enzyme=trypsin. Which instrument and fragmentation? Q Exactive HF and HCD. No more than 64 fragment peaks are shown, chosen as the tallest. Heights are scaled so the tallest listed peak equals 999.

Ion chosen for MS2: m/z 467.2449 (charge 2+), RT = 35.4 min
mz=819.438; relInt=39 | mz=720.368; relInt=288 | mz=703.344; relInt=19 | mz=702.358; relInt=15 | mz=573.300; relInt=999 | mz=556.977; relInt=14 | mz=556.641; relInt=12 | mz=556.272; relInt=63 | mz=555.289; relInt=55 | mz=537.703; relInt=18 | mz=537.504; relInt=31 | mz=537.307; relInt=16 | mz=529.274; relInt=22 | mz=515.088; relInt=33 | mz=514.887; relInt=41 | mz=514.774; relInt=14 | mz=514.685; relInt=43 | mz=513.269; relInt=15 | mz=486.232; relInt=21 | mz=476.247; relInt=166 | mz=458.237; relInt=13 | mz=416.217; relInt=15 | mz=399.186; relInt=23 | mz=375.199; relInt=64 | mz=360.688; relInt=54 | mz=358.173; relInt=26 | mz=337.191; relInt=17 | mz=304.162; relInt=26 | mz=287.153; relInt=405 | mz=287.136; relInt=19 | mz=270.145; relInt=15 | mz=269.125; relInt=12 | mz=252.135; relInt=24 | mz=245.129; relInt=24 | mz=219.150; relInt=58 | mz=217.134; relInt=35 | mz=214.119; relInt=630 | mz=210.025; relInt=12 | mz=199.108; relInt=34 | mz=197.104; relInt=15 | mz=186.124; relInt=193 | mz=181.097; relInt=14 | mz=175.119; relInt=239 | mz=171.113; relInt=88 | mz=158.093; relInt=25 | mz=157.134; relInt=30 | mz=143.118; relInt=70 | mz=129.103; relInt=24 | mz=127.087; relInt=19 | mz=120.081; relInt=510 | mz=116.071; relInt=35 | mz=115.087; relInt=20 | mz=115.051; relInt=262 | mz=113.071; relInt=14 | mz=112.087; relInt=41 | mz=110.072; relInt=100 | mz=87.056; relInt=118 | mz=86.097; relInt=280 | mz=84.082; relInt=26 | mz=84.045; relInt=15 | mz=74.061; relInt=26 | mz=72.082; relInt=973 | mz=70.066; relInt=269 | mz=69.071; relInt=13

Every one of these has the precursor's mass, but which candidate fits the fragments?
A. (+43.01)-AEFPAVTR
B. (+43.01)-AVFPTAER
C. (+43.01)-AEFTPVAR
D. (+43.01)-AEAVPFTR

Result: B, (+43.01)-AVFPTAER.

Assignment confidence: probable
Fragment ions:
mz,ion
175.119,y(1)
304.162,y(2)
375.199,y(3)
476.247,y(4)
573.300,y(5)
287.153,y(5)^2
720.368,y(6)
360.688,y(6)^2
819.438,y(7)
115.051,b(1)
214.119,b(2)
458.237,b(4)
158.093,y(1)-NH3
287.136,y(2)-NH3
358.173,y(3)-NH3
555.289,y(5)-H2O
556.272,y(5)-NH3
702.358,y(6)-H2O
703.344,y(6)-NH3
87.056,a(1)
186.124,a(2)
171.113,internal PT-CO
181.097,internal PT-H2O
199.108,internal PT
217.134,internal FP-CO
245.129,internal FP
252.135,internal PTA-H2O
270.145,internal PTA
399.186,internal PTAE
70.066,P immonium
72.082,V immonium
74.061,T immonium
84.045,E-H2O immonium
112.087,R-NH3 immonium
120.081,F immonium